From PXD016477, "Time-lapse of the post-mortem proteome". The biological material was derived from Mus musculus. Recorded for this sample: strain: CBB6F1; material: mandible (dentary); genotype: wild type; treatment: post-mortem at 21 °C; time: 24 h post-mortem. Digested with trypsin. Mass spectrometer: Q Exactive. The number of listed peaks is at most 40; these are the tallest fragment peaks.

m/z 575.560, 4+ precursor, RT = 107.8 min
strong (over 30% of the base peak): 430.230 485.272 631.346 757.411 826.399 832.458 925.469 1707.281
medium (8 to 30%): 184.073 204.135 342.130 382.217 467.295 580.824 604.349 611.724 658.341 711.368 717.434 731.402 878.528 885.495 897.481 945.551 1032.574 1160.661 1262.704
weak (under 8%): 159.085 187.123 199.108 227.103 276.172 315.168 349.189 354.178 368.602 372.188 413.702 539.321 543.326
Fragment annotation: 204.14 = y2 +GK, 430.23 = y4 +PE, 658.34 = y6 +LD, 757.41 = y7 +V, 885.50 = y8 +K, 1032.57 = y9 +F, 580.82 = y11++ +GA, 631.35 = y12++ +T, 485.27 = b5, 711.37 = b7 +PE, 826.40 = b8 +D, 413.70 = b8++, 925.47 = b9 +V, 315.17 = y3-H2O, 199.11 = internal PE-CO, 227.10 = internal PE, 276.17 = internal FK, 342.13 = internal DPE, 372.19 = internal KGAD
ID: LKGADPEDVITGAFKVLDPEGK, high
Mods: none; Calculated mass: 2298.2107 Da; Share of listed intensity explained: 61%; Backbone bonds with an ion: 12 of 21; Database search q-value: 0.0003; Residues the ladder does not order: L1-D5, P6-E7, G12-A13, L17-D18, P19-E20, G21-K22